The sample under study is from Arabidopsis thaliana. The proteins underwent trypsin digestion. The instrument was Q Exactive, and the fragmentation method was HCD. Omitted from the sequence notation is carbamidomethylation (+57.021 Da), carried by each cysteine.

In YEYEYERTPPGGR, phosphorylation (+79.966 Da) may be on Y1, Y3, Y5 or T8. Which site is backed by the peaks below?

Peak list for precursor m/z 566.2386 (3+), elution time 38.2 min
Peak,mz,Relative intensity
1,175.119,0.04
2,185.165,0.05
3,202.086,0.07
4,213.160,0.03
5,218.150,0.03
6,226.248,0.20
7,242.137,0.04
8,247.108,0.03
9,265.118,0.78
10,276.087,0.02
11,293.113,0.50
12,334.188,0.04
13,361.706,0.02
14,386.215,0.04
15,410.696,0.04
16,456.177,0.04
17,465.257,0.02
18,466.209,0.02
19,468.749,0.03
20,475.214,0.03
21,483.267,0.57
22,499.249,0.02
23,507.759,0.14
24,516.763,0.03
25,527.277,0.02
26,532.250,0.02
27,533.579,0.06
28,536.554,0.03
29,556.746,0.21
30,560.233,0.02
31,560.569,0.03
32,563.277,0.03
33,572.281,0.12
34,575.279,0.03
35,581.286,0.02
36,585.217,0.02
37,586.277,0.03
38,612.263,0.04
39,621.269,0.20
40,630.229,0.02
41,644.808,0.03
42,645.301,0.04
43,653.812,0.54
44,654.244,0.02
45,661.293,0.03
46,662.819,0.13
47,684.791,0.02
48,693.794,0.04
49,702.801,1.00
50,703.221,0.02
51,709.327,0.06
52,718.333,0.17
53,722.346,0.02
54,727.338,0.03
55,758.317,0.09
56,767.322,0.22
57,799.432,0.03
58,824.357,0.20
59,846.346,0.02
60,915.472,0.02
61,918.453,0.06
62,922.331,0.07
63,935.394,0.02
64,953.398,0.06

On the basis of y7++ at 410.696 and y8++ at 475.214, the site that fits is T8, not Y5. The ions y7++ at 410.696, y9++ at 556.746 and y10++ at 621.269 fit T8 and not Y3. Placement on T8 fits b2+ at 293.113, y11++ at 702.801 and y12++ at 767.322; placement on Y1 does not. Site: T8. Peptide: YEYEYERT[+79.9663]PPGGR.

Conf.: 0.99
Peak labels: 702.801 y11++, 265.118 a2+, 483.267 y5+, 653.812 y11-H3PO4++, 293.113 b2+, 767.322 y12++, 556.746 y9++, 621.269 y10++, 718.333 y12-H3PO4++, 507.759 y9-H3PO4++, 572.281 y10-H3PO4++, 758.317 y12-H2O++, 533.579 precursor-H3PO4+++, 410.696 y7++, 612.263 y10-H2O++, 175.119 y1+, 693.794 y11-H2O++, 386.215 y4+, 242.137 y5++, 456.177 b3+, 475.214 y8++, 560.569 precursor-H2O+++ isotope, 361.706 y7-H3PO4++, 630.229 internal YERT[+79.9663], 560.233 precursor-H2O+++, 466.209 y8-H2O++, 585.217 b4+